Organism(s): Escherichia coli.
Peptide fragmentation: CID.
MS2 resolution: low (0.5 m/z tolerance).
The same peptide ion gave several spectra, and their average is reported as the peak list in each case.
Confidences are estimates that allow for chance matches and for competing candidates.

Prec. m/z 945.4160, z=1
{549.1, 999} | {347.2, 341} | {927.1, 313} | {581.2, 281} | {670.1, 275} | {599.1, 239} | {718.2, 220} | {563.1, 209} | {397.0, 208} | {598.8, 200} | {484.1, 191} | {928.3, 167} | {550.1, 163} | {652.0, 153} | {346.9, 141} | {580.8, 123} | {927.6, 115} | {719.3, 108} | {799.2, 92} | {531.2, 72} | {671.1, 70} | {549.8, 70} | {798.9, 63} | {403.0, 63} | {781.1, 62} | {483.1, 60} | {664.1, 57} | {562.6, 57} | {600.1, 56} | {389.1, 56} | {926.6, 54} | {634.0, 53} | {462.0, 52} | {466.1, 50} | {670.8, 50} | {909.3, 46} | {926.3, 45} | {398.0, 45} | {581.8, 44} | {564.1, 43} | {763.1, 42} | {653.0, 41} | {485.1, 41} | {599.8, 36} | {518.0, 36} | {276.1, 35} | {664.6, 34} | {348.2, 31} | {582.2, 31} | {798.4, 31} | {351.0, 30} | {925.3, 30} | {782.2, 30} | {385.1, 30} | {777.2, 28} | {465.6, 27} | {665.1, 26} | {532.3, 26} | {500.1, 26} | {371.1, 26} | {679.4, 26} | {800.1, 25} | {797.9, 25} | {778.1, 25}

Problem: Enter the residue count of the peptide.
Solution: Residues: 9.

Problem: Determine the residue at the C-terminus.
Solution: Lysine, K.

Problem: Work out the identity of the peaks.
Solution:
ion	m/z
y3	347.2
y5	549.1
b4	397.0
b5	484.1
b6	599.1
b7	670.1
b8	799.2
b6-H2O	581.2
b7-H2O	652.0
b4 iso1	398.0
b5 iso1	485.1
b7-H2O iso1	653.0
b8 iso1	800.1

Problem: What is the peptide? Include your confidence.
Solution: Q(pyro)GLDSDAEK
How sure: very strong
Other candidates: n/a

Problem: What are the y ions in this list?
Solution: y3 and y5.

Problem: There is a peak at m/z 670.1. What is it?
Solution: m/z 670.1 corresponds to b7, i.e. the first 7 residues (QGLDSDA), charge 1+.

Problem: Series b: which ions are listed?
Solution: b4, b5, b6, b7 and b8.

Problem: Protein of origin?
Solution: Thiol:disulfide interchange protein DsbC (dsbC, P0AEG6), residues 146 to 154.